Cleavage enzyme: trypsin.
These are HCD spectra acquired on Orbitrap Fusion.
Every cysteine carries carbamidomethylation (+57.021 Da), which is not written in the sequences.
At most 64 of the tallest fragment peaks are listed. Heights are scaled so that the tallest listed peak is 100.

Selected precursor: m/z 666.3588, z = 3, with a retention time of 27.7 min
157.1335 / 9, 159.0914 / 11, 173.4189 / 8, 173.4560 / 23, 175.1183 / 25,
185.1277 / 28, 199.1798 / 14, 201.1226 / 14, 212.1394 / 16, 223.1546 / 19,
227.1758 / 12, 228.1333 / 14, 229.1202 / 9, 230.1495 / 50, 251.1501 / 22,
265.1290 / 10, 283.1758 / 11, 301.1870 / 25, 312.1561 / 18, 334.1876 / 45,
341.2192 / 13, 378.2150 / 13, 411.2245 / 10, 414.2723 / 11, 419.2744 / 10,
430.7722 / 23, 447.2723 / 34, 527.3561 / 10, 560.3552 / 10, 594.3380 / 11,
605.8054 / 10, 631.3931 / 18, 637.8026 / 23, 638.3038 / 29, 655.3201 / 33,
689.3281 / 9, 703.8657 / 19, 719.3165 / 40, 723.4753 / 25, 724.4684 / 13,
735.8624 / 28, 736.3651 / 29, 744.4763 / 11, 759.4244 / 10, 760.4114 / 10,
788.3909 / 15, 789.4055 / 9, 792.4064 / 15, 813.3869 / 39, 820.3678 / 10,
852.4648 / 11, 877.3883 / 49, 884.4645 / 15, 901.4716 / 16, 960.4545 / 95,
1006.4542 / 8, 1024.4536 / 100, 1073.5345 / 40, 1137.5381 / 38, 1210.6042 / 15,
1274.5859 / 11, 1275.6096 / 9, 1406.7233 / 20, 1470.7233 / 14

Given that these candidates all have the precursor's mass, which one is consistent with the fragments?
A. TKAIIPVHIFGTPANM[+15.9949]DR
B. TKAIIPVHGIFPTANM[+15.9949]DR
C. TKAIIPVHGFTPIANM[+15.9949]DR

A, TKAIIPVHIFGTPANM[+15.9949]DR. The b and y ions that match come to 18 for A, 15 for B and 14 for C.

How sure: high, 99%
Interpreted peaks: {"y9": 1024.45, "y9-64": 960.45, "b2": 230.15, "y8": 877.39, "PVH internal": 334.19, "y10-64": 1073.53, "y6": 719.32, "y8-64": 813.39, "y10": 1137.54, "IPVH internal": 447.27, "y6-64": 655.32, "y11^2 isotope": 638.30, "y13^2 isotope": 736.37, "AI internal": 185.13, "y13^2": 735.86, "b7": 723.48, "b3": 301.19, "y1": 175.12, "b8^2": 430.77, "y11^2": 637.80, "HI internal": 251.15, "y13-64": 1406.72, "y13-64^2": 703.87, "HI-28 internal": 223.15, "b2-18": 212.14, "y16^2": 884.46, "y14^2": 792.41, "y11-64": 1210.60, "y13": 1470.72, "II-28 internal": 199.18, "II internal": 227.18, "PVHIF internal": 594.34, "b4": 414.27, "b3-18": 283.18, "y11": 1274.59, "y16-64^2": 852.46, "b5": 527.36, "y7": 820.37, "y11-64^2": 605.81, "y14-64^2": 760.41, "AI-28 internal": 157.13, "y9-18": 1006.45}